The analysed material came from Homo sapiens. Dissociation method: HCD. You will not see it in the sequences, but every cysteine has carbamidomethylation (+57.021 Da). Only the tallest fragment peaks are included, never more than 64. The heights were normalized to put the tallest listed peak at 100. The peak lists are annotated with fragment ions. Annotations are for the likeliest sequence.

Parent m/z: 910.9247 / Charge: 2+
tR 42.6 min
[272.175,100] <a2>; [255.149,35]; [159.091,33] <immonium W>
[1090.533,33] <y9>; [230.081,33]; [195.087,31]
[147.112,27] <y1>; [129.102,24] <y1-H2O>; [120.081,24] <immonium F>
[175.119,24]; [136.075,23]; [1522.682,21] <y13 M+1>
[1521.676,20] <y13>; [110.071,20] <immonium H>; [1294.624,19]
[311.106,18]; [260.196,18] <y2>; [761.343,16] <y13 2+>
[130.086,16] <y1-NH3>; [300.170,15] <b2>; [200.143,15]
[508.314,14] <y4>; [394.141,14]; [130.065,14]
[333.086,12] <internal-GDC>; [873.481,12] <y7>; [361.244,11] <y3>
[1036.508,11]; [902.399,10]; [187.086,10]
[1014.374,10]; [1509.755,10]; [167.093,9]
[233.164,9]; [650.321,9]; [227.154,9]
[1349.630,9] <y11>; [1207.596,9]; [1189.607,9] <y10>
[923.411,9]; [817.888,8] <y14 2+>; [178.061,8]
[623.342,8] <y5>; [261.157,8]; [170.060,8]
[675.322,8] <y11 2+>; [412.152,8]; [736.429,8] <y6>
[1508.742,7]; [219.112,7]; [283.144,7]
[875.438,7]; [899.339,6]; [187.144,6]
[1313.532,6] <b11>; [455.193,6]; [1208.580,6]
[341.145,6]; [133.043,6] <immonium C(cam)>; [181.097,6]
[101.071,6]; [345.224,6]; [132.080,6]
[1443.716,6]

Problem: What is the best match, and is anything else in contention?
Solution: WIGDCVGCHLDFTLK
Confidence in the match: 99%

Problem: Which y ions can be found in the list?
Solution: y1, y2, y3, y4, y5, y6, y7, y9, y10, y11, y13 and y14.

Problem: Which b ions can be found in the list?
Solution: b2 and b11.

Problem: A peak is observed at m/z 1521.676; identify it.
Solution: m/z 1521.676 corresponds to y13, i.e. the last 13 residues (GDCVGCHLDFTLK), charge 1+.

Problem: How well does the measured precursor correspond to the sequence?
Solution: Computed m/z 910.9266, giving -2.0 ppm error.